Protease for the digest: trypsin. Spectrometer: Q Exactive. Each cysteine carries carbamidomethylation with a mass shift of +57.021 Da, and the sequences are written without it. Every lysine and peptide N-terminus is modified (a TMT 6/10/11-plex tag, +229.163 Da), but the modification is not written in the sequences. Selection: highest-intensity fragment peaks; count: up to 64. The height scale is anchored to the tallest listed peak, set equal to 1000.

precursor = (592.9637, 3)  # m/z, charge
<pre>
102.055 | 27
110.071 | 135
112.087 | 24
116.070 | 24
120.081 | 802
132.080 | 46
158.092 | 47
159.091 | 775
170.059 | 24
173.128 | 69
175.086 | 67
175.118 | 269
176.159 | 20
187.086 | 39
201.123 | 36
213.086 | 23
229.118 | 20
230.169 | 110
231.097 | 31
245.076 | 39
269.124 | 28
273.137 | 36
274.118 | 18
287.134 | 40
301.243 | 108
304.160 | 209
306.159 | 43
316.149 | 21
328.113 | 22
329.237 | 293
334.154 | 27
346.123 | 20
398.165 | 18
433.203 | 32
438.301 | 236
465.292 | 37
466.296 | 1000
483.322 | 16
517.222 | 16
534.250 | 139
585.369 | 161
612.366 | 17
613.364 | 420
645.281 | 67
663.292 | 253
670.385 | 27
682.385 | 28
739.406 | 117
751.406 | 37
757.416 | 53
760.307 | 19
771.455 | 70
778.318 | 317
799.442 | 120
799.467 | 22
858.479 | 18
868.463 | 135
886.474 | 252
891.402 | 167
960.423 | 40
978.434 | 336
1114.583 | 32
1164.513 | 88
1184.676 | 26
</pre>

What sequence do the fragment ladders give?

Precursor m/z 592.9637 at 3+ works out to 1775.869 Da neutral mass.

From a start of water plus a proton (19.018), the y ions read from the C-terminal end:
y1 175.118: +156.100 = R
y2 304.160: +129.042 = E
y3 433.203: +129.043 = E
y4 534.250: +101.047 = T
y5 663.292: +129.042 = E
y6 778.318: +115.026 = D
y7 891.402: +113.084 = L/I
y8 978.434: +87.032 = S
y9 1164.513: +186.079 = W
Taking the last y ion from MH+ leaves 612.36 = an open gap

b series, reading in from the N-terminus, initial value a proton (1.007):
b1 329.237: +328.230 = V with the terminal +229.16
b2 466.296: +137.059 = H
b3 613.364: +147.068 = F
b4 799.442: +186.078 = W
b5 886.474: +87.032 = S
b7 1114.583: +228.109 = possibly D + L/I, or E + V, or M + P (order not shown)

VHFWSLDETEER matches; calculated mass 1775.868 Da. These steps cannot tell L from I.

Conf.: 99%
Peak annotations:
imm E	102.06
imm H	110.07
imm R-17	112.09
imm F	120.08
y1-17	158.09
imm W	159.09
internal SL-28	173.13
y1	175.12
internal SL	201.12
internal ET-18	213.09
internal LD	229.12
tag ion	230.17
internal ET	231.10
internal DE	245.08
internal WS	274.12
y2-17	287.13
a1	301.24
y2	304.16
internal FW-28	306.16
internal SLD	316.15
internal DET-18	328.11
b1	329.24
internal FW	334.15
internal DET	346.12
y3	433.20
a2	438.30
b2	466.30
y4-17	517.22
y4	534.25
a3	585.37
b3	613.36
y5-18	645.28
y5	663.29
y6-18	760.31
y6	778.32
b4	799.44
a5	858.48
b5-18	868.46
b5	886.47
y7	891.40
y8-18	960.42
y8	978.43
b7	1114.58
y9	1164.51